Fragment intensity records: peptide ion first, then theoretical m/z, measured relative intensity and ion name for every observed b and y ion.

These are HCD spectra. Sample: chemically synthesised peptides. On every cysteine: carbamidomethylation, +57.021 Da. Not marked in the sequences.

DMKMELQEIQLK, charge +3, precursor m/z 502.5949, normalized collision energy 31
- 147.113 15 (y1)
- 247.075 7 (b2)
- 251.173 2 (y4^2)
- 260.197 28 (y2)
- 318.130 4 (b5^2)
- 374.672 4 (b6^2)
- 375.170 9 (b3)
- 379.724 2 (y6^2)
- 388.255 21 (y3)
- 436.266 1 (y7^2)
- 438.701 1 (b7^2)
- 501.340 45 (y4)
- 506.210 15 (b4)
- 630.382 100 (y5)
- 635.253 79 (b5)
- 748.337 29 (b6)
- 758.441 27 (y6)
- 871.525 4 (y7)
- 876.395 5 (b7)
- 1000.567 3 (y8)
- 1005.438 3 (b8)
- 1131.608 3 (y9)

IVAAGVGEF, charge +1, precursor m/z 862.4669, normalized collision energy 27
- 166.086 6 (y1)
- 213.160 18 (b2)
- 284.197 27 (b3)
- 295.129 10 (y2)
- 352.150 17 (y3)
- 355.234 17 (b4)
- 412.255 100 (b5)
- 451.219 14 (y4)
- 508.240 33 (y5)
- 511.324 55 (b6)
- 568.345 19 (b7)
- 579.277 45 (y6)
- 650.314 44 (y7)
- 697.388 28 (b8)
- 749.383 4 (y8)

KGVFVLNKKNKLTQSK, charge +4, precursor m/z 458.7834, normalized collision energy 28
- 147.113 9 (y1)
- 186.124 2 (b2)
- 232.129 1 (y4^2)
- 234.145 12 (y2)
- 285.192 8 (b3)
- 288.671 4 (y5^2)
- 352.719 4 (y6^2)
- 358.893 5 (y9^3)
- 362.203 7 (y3)
- 396.907 8 (y10^3)
- 409.740 7 (y7^2)
- 419.599 12 (b11^3)
- 432.261 35 (b4)
- 434.602 18 (y11^3)
- 457.294 24 (b12^3)
- 463.251 62 (y4)
- 467.624 6 (y12^3)
- 473.788 21 (y8^2)
- 490.977 2 (b13^3)
- 507.827 3 (b9^2)
- 516.647 35 (y13^3)
- 531.329 49 (b5)
- 533.663 2 (b14^3)
- 537.835 25 (y9^2)
- 549.670 10 (y14^3)
- 562.674 12 (b15^3)
- 564.848 10 (b10^2)
- 568.677 100 (y15^3)
- 576.335 24 (y5)
- 594.857 80 (y10^2)
- 628.896 4 (b11^2)
- 644.413 8 (b6)
- 651.399 66 (y11^2)
- 700.933 21 (y12^2)
- 704.430 3 (y6)
- 758.456 2 (b7)
- 774.467 30 (y13^2)
- 818.473 7 (y7)
- 886.551 3 (b8)
- 946.568 6 (y8)

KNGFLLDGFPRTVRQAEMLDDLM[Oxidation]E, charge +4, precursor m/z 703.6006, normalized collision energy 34
- 148.060 51 (y1)
- 295.096 28 (y2)
- 300.167 2 (b3)
- 408.180 1 (y3)
- 447.235 2 (b4)
- 560.319 3 (b5)
- 644.015 3 (b17^3)
- 687.695 5 (b18^3)
- 725.389 6 (b19^3)
- 763.732 10 (b20^3)
- 788.430 9 (b7)
- 802.074 100 (b21^3)
- 839.769 22 (b22^3)
- 888.781 3 (b23^3)
- 1202.608 12 (b21^2)

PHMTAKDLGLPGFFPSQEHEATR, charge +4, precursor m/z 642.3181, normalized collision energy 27
- 175.119 3 (y1)
- 235.119 21 (b2)
- 276.167 2 (y2)
- 347.204 2 (y3)
- 366.159 2 (b3)
- 391.187 4 (b7^2)
- 447.729 7 (b8^2)
- 450.214 4 (y11^3)
- 476.239 12 (b9^2)
- 476.246 12 (y4)
- 501.572 98 (y13^3)
- 527.749 26 (y9^2)
- 532.781 34 (b10^2)
- 538.244 5 (b5)
- 539.267 5 (y14^3)
- 566.289 2 (b16^3)
- 581.308 3 (b11^2)
- 601.283 14 (y10^2)
- 609.819 3 (b12^2)
- 613.305 6 (y5)
- 634.311 4 (y17^3)
- 666.339 4 (b6)
- 674.818 7 (y11^2)
- 683.353 4 (b13^2)
- 700.688 2 (y19^3)
- 703.328 14 (y12^2)
- 734.371 5 (y20^3)
- 742.348 4 (y6)
- 751.855 100 (y13^2)
- 756.887 4 (b14^2)
- 778.051 8 (y21^3)
- 781.366 4 (b7)
- 808.397 4 (y14^2)
- 836.908 5 (y15^2)
- 870.406 3 (y7)
- 894.450 4 (b8)
- 951.472 7 (b9)
- 957.438 3 (y8)
- 1054.491 17 (y9)
- 1064.556 23 (b10)

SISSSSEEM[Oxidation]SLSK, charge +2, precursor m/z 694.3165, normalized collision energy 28
- 147.113 17 (y1)
- 201.123 73 (b2)
- 234.145 19 (y2)
- 288.155 23 (b3)
- 507.226 7 (y9^2)
- 581.296 13 (y5)
- 594.258 27 (y11^2)
- 678.294 10 (b7)
- 710.339 17 (y6)
- 839.382 18 (y7)
- 926.414 45 (y8)
- 1013.446 30 (y9)
- 1100.478 35 (y10)
- 1187.510 100 (y11)

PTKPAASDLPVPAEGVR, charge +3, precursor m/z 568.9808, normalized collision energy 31
- 175.119 8 (y1)
- 199.108 2 (b2)
- 314.674 35 (y6^2)
- 327.203 4 (b3)
- 331.209 3 (y3)
- 384.698 19 (b8^2)
- 412.735 6 (y8^2)
- 441.240 14 (b9^2)
- 460.251 6 (y4)
- 469.277 3 (y9^2)
- 489.766 12 (b10^2)
- 495.293 1 (b5)
- 531.289 8 (y5)
- 539.301 4 (b11^2)
- 566.330 3 (b6)
- 628.341 100 (y6)
- 716.378 10 (b15^2)
- 727.410 9 (y7)
- 768.389 12 (b8)
- 824.462 41 (y8)
- 881.473 21 (b9)
- 1077.594 6 (b11)

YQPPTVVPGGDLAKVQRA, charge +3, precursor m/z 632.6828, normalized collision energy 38
- 292.129 26 (b2)
- 336.711 10 (y6^2)
- 393.253 14 (y7^2)
- 507.788 6 (y10^2)
- 556.315 73 (y11^2)
- 605.849 16 (y12^2)
- 655.383 7 (y13^2)
- 672.415 14 (y6)
- 705.907 6 (y14^2)
- 754.433 8 (y15^2)
- 785.499 16 (y7)
- 802.960 17 (y16^2)
- 957.548 4 (y9)
- 1014.569 10 (y10)
- 1111.622 100 (y11)
- 1210.690 12 (y12)

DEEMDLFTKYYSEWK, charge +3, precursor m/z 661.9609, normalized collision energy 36
- 147.113 41 (y1)
- 245.077 100 (b2)
- 333.192 82 (y2)
- 374.119 22 (b3)
- 462.235 10 (y3)
- 502.248 8 (y7^2)
- 549.267 36 (y4)
- 552.772 7 (y8^2)
- 626.306 18 (y9^2)
- 682.848 10 (y10^2)
- 712.330 36 (y5)
- 740.361 12 (y11^2)
- 805.882 7 (y12^2)
- 870.403 4 (y13^2)
- 875.393 60 (y6)
- 1003.488 24 (y7)
- 1104.536 36 (y8)
- 1251.604 19 (y9)
- 1364.688 2 (y10)
- 1479.715 2 (y11)

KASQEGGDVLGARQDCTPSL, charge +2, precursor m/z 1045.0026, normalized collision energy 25
- 200.139 4 (b2)
- 287.171 3 (b3)
- 316.187 43 (y3)
- 415.230 4 (b4)
- 417.234 6 (y4)
- 544.273 15 (b5)
- 577.265 16 (y5)
- 601.294 4 (b6)
- 658.315 4 (b7)
- 756.874 27 (b15^2)
- 773.342 32 (b8)
- 820.351 3 (y7)
- 836.889 14 (b16^2)
- 837.891 3 (y16^2)
- 872.411 12 (b9)
- 887.413 100 (b17^2)
- 935.939 9 (b18^2)
- 945.437 15 (y18^2)
- 976.452 10 (y8)
- 979.455 28 (b19^2)
- 980.955 14 (y19^2)
- 985.495 24 (b10)
- 1042.516 4 (b11)
- 1047.489 6 (y9)
- 1104.510 31 (y10)
- 1113.553 6 (b12)
- 1217.594 13 (y11)
- 1316.663 18 (y12)
- 1512.740 5 (b15)
- 1545.733 5 (y15)

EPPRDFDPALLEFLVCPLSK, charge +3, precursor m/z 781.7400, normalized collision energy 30
- 147.113 26 (y1)
- 444.282 62 (y4)
- 513.238 30 (b9^2)
- 569.780 69 (b10^2)
- 604.312 77 (y5)
- 626.322 49 (b11^2)
- 690.843 38 (b12^2)
- 703.381 100 (y6)
- 764.378 23 (b13^2)
- 816.465 62 (y7)
- 857.379 45 (b7)
- 963.533 95 (y8)
- 1025.469 35 (b9)
- 1092.576 60 (y9)
- 1138.553 40 (b10)

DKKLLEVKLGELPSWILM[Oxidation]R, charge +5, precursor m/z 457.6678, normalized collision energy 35
- 175.119 26 (y1)
- 218.123 10 (y3^2)
- 244.129 7 (b2)
- 274.665 7 (y4^2)
- 299.700 2 (b5^2)
- 322.154 24 (y2)
- 364.221 1 (b6^2)
- 413.755 1 (b7^2)
- 435.238 100 (y3)
- 456.282 6 (b12^3)
- 477.803 1 (b8^2)
- 485.308 14 (b4)
- 488.633 6 (b13^3)
- 517.643 3 (b14^3)
- 534.345 3 (b9^2)
- 548.323 26 (y4)
- 562.856 2 (b10^2)
- 598.392 9 (b5)
- 627.377 14 (b11^2)
- 683.919 45 (b12^2)
- 727.435 6 (b6)
- 732.445 3 (b13^2)
- 734.402 2 (y5)
- 775.961 17 (b14^2)
- 826.503 9 (b7)
- 954.598 1 (b8)

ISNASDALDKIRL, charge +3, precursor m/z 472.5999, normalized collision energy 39
- 132.102 82 (y1)
- 201.123 63 (b2)
- 288.203 54 (y2)
- 379.250 12 (y6^2)
- 401.287 38 (y3)
- 414.769 20 (y7^2)
- 472.282 9 (y8^2)
- 515.798 17 (y9^2)
- 529.382 96 (y4)
- 551.317 10 (y10^2)
- 644.409 100 (y5)
- 757.493 45 (y6)
- 828.530 50 (y7)
- 943.557 43 (y8)
- 1030.589 41 (y9)
- 1101.626 16 (y10)